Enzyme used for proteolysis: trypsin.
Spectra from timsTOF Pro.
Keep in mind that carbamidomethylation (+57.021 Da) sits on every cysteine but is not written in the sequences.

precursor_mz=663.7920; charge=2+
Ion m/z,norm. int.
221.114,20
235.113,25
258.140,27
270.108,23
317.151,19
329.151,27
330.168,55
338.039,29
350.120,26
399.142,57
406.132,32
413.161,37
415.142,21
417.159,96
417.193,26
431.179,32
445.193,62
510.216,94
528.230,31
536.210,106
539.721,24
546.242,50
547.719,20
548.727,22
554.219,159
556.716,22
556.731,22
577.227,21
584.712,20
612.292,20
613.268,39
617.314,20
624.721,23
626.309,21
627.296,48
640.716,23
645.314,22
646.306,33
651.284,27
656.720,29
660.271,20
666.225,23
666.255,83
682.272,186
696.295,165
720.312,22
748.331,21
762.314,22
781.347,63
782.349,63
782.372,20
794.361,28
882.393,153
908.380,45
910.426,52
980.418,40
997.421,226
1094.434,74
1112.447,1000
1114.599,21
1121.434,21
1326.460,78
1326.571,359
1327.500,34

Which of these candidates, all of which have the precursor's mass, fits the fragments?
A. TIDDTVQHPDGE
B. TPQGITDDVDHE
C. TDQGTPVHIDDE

Candidate A: TIDDTVQHPDGE. b and y ions that find a matching peak: 14 for A, 1 for B and 1 for C.

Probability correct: 0.99
Assignments:
  270.11 PDG internal
  330.17 b3
  417.16 y4
  431.18 DDTV internal
  445.19 b4
  528.23 b5-H2O
  536.21 y5-H2O
  546.24 b5
  547.72 y10-H2O++
  554.22 y5
  556.73 y10++
  613.27 y11++
  617.31 a6
  627.30 b6-H2O
  645.31 b6
  682.27 y6
  781.35 y7
  782.35 y7 isotope
  882.39 y8
  910.43 b8
  997.42 y9
  1094.43 y10-H2O
  1112.45 y10